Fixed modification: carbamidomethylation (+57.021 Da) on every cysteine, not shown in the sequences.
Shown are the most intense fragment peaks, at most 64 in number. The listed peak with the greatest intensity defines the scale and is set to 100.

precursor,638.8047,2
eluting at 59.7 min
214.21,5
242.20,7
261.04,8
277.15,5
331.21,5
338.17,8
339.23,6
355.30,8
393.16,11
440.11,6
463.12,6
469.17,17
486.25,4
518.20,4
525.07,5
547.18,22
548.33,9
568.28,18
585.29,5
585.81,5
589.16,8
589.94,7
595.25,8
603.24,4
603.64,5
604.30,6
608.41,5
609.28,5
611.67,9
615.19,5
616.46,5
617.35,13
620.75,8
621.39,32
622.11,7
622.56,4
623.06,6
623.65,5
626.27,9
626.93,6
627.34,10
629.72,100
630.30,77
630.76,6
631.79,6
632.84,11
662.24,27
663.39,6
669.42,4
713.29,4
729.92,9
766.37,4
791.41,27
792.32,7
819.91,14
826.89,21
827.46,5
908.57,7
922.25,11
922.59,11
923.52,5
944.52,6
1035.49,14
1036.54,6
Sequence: QLLMEDPTDSK
P(correct): 99%
Competing matches: none found
Modified residues: none; Formula: C53H89N13O21S; Monoisotopic mass: 1275.6017 Da; Precursor mass error: -5.3 ppm; Matched intensity: 42%; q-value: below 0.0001; Protein match: Uncharacterized protein (AB1Y20_007844, A0AB34ISZ8); Location: 203-213; Precursor neutral mass: 1275.595 Da; Order not fixed by the main ion series: Q1-L2, T8-K11
Ion assignments: a2 = 214.21, b2 = 242.20, y3-H2O = 331.21, b3-NH3 = 338.17, b3 = 355.30, b4-NH3 = 469.17, b4 = 486.25, y5 = 547.18, y5 M+1 = 548.33, b5 = 615.19, parent-H2O 2+ = 629.72, y6 = 662.24, y6 M+1 = 663.39, b6-NH3 = 713.29, y7 = 791.41, y7 M+1 = 792.32, b7 = 827.46, y8 = 922.25, y9 = 1035.49, y9 M+1 = 1036.54

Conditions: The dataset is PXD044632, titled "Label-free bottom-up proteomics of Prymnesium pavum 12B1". Origin (species): Prymnesium parvum. Experimental condition: strain: 12B1; material: lyophilized cell pellet; extract: tryptic peptides (urea/SDS lysate). Proteins were digested with trypsin. The fragmentation method was CID, and the measurements were made on Orbitrap Fusion. Fragments were measured at unit resolution, so match them within 0.5 m/z.